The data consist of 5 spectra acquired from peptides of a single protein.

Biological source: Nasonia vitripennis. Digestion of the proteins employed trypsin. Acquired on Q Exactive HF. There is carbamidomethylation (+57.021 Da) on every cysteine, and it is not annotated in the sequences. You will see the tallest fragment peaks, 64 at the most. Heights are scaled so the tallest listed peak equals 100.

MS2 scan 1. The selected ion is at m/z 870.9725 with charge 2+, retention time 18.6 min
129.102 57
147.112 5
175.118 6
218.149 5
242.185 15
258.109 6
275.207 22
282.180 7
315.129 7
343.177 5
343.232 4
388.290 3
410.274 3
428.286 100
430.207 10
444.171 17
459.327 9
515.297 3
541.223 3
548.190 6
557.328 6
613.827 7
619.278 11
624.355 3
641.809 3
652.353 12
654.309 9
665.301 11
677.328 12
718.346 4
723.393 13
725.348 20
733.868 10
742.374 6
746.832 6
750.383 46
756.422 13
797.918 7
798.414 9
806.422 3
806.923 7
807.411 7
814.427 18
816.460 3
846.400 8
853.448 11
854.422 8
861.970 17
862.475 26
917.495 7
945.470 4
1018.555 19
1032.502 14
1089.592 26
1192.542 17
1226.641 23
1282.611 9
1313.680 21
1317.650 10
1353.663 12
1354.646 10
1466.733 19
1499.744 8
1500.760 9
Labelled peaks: 147.112 = y1+ +K; 275.207 = y2+ +K; 388.290 = y3+ +L; 459.327 = y4+ +A; 917.495 = y8+; 1018.555 = y9+ +T; 1089.592 = y10+ +A; 1226.641 = y11+ +H; 613.827 = y11++; 1313.680 = y12+ +S; 1499.744 = y13+ +W; 750.383 = y13++; 814.427 = y14++ +K; 242.185 = b2+ +IK; 515.297 = b4+ +WS; 652.353 = b5+ +H; 723.393 = b6+ +A; 1282.611 = b11+; 641.809 = b11++; 1353.663 = b12+ +A; 677.328 = b12++; 1466.733 = b13+ +L; 733.868 = b13++; 797.918 = b14++ +K; 129.102 = y1-H2O+; 806.422 = b7-H2O+; 807.411 = b7-NH3+; 725.348 = b13-NH3++; 624.355 = a5+; 861.970 = parent-H2O++; 258.109 = int. QE; 798.414 = b14++ isotope; 862.475 = parent-H2O++ isotope; 1500.760 = y13+ isotope
Leading candidate: IKWSHATNSQEALKK (99%)

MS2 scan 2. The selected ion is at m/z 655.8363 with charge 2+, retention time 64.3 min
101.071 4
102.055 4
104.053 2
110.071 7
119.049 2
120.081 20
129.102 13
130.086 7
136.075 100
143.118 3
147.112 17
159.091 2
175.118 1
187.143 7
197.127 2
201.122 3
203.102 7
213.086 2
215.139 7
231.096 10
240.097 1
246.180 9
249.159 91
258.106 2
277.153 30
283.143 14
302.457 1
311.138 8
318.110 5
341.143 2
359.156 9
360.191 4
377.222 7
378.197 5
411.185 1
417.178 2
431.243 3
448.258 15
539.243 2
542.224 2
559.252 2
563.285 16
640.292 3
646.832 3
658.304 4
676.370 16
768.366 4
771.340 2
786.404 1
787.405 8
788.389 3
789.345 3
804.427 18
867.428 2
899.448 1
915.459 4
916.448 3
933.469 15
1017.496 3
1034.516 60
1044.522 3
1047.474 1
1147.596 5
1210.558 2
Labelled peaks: 147.112 = y1+ +K; 246.180 = y2+ +V; 377.222 = y3+ +M; 448.258 = y4+ +A; 563.285 = y5+ +D; 676.370 = y6+ +I; 804.427 = y7+ +Q; 933.469 = y8+ +E; 1034.516 = y9+ +T; 1147.596 = y10+ +L; 277.153 = b2+ +YL; 378.197 = b3+ +T; 129.102 = y1-H2O+; 130.086 = y1-NH3+; 787.405 = y7-NH3+; 915.459 = y8-H2O+; 1017.496 = y9-NH3+; 360.191 = b3-H2O+; 916.448 = b8-H2O+; 1047.474 = b9-H2O+; 249.159 = a2+; 646.832 = parent-H2O++; 187.143 = int. LT-CO; 197.127 = int. LT-H2O; 203.102 = int. TE-CO; 213.086 = int. TE-H2O; 215.139 = int. LT; 231.096 = int. TE; 240.097 = int. EQ-H2O; 258.106 = int. EQ; 318.110 = int. DAM; 341.143 = int. TEQ-H2O; 359.156 = int. TEQ; 417.178 = int. DAMV; 101.071 = Imm-Q; 102.055 = Imm-E; 104.053 = Imm-M; 136.075 = Imm-Y
Leading candidate: YLTEQIDAMVK (99%)

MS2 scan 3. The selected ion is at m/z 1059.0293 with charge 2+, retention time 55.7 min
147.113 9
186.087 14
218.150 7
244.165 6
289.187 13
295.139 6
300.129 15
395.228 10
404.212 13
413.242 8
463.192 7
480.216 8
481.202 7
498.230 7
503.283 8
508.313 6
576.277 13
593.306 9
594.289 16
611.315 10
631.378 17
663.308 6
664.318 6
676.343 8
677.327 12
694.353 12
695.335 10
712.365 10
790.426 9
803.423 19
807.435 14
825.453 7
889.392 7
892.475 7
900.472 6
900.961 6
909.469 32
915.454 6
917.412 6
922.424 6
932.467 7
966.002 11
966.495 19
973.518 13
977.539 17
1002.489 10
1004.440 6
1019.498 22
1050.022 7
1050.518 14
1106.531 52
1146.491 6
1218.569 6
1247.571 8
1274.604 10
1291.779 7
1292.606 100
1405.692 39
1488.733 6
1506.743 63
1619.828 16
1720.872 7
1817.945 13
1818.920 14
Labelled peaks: 147.113 = y1+ +K; 218.150 = y2+ +A; 289.187 = y3+ +A; 404.212 = y4+ +D; 503.283 = y5+ +V; 631.378 = y6+ +K; 803.423 = y8+ +GD; 932.467 = y9+ +E; 1019.498 = y10+ +S; 1106.531 = y11+ +S; 1292.606 = y12+ +W; 1405.692 = y13+ +I; 1506.743 = y14+ +T; 1619.828 = y15+ +L; 1720.872 = y16+ +T; 1817.945 = y17+ +P; 909.469 = y17++; 966.495 = y18++ +N; 186.087 = b2+ +AN; 300.129 = b3+ +N; 498.230 = b5+ +PT; 611.315 = b6+ +L; 712.365 = b7+ +T; 825.453 = b8+ +I; 1274.604 = y12-H2O+; 1488.733 = y14-H2O+; 900.472 = y17-H2O++; 900.961 = y17-NH3++; 480.216 = b5-H2O+; 481.202 = b5-NH3+; 593.306 = b6-H2O+; 594.289 = b6-NH3+; 694.353 = b7-H2O+; 695.335 = b7-NH3+; 807.435 = b8-H2O+; 1050.022 = parent-H2O++; 1050.518 = parent-NH3++; 413.242 = int. PTLT
Leading candidate: ANNPTLTIWSSEGDKVDAAK (99%)

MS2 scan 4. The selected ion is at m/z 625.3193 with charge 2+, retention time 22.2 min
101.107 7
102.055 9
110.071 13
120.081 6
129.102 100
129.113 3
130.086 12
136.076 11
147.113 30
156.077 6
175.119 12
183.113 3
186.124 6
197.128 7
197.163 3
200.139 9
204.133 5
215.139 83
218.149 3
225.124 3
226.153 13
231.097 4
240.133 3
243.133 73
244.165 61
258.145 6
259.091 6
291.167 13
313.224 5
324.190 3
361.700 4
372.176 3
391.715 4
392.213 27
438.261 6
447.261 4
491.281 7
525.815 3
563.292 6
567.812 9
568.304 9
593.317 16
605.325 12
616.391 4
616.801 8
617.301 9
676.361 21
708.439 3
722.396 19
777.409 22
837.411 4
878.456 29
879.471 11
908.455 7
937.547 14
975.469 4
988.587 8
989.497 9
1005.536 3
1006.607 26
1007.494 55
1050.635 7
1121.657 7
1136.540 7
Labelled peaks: 147.113 = y1+ +K; 204.133 = y2+ +G; 291.167 = y3+ +S; 392.213 = y4+ +T; 491.281 = y5+ +V; 605.325 = y6+ +N; 676.361 = y7+ +A; 777.409 = y8+ +T; 878.456 = y9+ +T; 1007.494 = y10+ +E; 1136.540 = y11+ +E; 243.133 = b2+ +LE; 372.176 = b3+ +E; 129.102 = y1-H2O+; 130.086 = y1-NH3+; 186.124 = y2-H2O+; 989.497 = y10-H2O+; 225.124 = b2-H2O+; 215.139 = a2+; 616.801 = parent-NH3++; 231.097 = int. ET; 259.091 = int. EE; 101.107 = Imm-K; 102.055 = Imm-E; 617.301 = parent-NH3++ isotope
Leading candidate: LEETTANVTSGK (99%)
Another precursor seems to contribute: KAITQLHTLPK, 2+, precursor 625.39. Ions: 200.139 = b2+; 244.165 = y2+; 313.224 = b3+; 708.439 = y6+; 937.547 = y8+; 1006.607 = b9+; 1050.635 = y9+

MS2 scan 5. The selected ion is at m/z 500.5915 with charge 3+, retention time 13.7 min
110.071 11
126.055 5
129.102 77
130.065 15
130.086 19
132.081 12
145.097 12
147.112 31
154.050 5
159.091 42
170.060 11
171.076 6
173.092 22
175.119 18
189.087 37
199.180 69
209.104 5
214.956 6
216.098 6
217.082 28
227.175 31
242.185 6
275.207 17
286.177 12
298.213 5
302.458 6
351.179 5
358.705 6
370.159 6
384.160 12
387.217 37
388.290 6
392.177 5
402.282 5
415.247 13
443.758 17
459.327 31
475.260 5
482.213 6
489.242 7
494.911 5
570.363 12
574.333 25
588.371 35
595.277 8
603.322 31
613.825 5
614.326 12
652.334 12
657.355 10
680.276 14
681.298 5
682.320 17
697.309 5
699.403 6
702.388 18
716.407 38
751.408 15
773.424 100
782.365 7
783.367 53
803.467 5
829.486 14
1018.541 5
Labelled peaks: 147.112 = y1+ +K; 275.207 = y2+ +K; 388.290 = y3+ +L; 459.327 = y4+ +A; 588.371 = y5+ +E; 803.467 = y7+ +SQ; 1018.541 = y9+ +TN; 613.825 = y11++ +HA; 482.213 = b4+; 697.309 = b6+ +TN; 129.102 = y1-H2O+; 130.086 = y1-NH3+; 570.363 = y5-H2O+; 286.177 = y5-NH3++; 699.403 = y6-NH3+; 680.276 = b6-NH3+; 384.160 = b7-NH3++; 494.911 = parent-NH3+++; 110.071 = Imm-H; 159.091 = Imm-W
Leading candidate: WSHATNSQEALKK (99%)

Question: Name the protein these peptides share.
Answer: Menorin-like domain-containing protein (100115541, A0A7M7ILL9).

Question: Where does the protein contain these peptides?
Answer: IKWSHATNSQEALKK (38-52), WSHATNSQEALKK (40-52), LEETTANVTSGK (183-194), YLTEQIDAMVK (195-205), ANNPTLTIWSSEGDKVDAAK (241-260).

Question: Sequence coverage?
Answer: They cover 58 of 315 residues (18%).